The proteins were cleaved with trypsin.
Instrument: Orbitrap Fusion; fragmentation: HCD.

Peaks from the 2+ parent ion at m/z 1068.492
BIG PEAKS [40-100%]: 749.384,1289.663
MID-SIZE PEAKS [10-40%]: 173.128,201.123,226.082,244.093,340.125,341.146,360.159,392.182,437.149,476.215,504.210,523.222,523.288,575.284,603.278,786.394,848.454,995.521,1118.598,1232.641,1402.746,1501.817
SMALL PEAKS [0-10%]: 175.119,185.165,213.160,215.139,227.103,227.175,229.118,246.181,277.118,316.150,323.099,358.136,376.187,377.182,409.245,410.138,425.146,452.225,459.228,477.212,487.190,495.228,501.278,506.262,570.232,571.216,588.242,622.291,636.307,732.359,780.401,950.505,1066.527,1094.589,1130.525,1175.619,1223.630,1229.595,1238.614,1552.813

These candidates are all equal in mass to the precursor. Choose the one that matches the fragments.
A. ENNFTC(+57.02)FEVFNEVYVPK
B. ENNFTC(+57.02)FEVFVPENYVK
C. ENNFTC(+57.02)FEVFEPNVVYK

Choose B, ENNFTC(+57.02)FEVFVPENYVK. Number of matched b and y ions: 6 for A, 10 for B and 7 for C.

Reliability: 99%
Peak assignments:
| m/z | ion |
|---|---|
| 749.384 | y6 |
| 504.210 | int. PENY |
| 341.146 | int. PEN |
| 244.093 | b2 |
| 340.125 | b3-H2O |
| 603.278 | int. PENYV |
| 848.454 | y7 |
| 995.521 | y8 |
| 226.082 | b2-H2O |
| 437.149 | int. C(+57.02)FE |
| 523.288 | y4 |
| 358.136 | b3 |
| 487.190 | b4-H2O |
| 506.262 | y4-NH3 |
| 1094.589 | y9 |
| 409.245 | y3 |
| 376.187 | int. FEV |
| 732.359 | y6-NH3 |
| 246.181 | y2 |
| 1223.630 | y10 |
| 588.242 | b5-H2O |
| 477.212 | int. NNFT |
| 377.182 | int. NYV |
Probable co-eluting peptide: IYDMIVIGGGPAGLSAGIYGGR (2+), giving y1 175.119, b3 392.182, y4 452.225, b4 523.222, b5 636.307, y8 780.401, y10 950.505, y12 1118.598, y13 1175.619, y14 1232.641, y15 1289.663, y16 1402.746, y17 1501.817